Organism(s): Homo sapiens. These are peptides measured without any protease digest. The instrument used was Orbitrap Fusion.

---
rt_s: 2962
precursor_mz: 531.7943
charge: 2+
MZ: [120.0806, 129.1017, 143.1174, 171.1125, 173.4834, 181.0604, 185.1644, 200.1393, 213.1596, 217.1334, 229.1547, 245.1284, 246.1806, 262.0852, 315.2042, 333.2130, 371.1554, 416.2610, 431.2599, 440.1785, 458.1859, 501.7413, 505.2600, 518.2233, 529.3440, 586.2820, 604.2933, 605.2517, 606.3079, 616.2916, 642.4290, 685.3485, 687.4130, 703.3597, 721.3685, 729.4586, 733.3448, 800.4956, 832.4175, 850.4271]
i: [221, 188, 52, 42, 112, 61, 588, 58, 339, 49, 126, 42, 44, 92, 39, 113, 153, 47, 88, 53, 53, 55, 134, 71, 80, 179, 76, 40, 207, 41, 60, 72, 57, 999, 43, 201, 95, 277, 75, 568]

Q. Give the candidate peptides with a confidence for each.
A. {"VIFPTGDSKV": "confident, 99%"}

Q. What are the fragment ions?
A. 120.0806 (Imm-F); 185.1644 (a2); 213.1596 (b2); 217.1334 (int(FP-CO)); 229.1547 (y2-NH3); 245.1284 (int(FP)); 246.1806 (y2); 315.2042 (y3-H2O); 333.2130 (y3); 371.1554 (int(PTGD)); 458.1859 (int(PTGDS)); 505.2600 (y5); 586.2820 (int(PTGDSK)); 606.3079 (y6); 685.3485 (y7-H2O); 703.3597 (y7); 832.4175 (y8-H2O); 850.4271 (y8)

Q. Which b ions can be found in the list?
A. b2.

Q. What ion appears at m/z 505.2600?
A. The annotation at m/z 505.2600 is y5, which stands for the last 5 residues (GDSKV), charge 1+.

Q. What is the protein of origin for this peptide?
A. DNA-directed RNA polymerase II subunit RPB1 (POLR2A, P24928), residues 968 to 977.